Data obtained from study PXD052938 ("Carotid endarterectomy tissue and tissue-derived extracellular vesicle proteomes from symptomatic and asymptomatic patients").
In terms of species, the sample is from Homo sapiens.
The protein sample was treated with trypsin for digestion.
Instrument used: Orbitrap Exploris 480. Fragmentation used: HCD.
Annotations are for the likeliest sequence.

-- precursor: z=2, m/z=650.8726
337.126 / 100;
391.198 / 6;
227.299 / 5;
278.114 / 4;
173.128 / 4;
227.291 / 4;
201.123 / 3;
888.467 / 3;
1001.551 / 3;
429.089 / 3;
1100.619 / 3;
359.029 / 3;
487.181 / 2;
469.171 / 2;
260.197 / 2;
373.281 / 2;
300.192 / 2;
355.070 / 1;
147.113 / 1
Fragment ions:
147.11  y_1+ +K
888.47  y_8+
1001.55  y_9+ +L
1100.62  y_10+ +V
201.12  b_2+ +TV
300.19  b_3+ +V
173.13  a_2+
Proposed peptide: TVVLGDLLIDDK
Reliability: 0.90
Not ruled out: none found
Error: +1.6 ppm
Cleavages seen: 4 of 11
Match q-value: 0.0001
From protein: 5'(3')-deoxyribonucleotidase, cytosolic type (NT5C, Q8TCD5)
Organism: Homo sapiens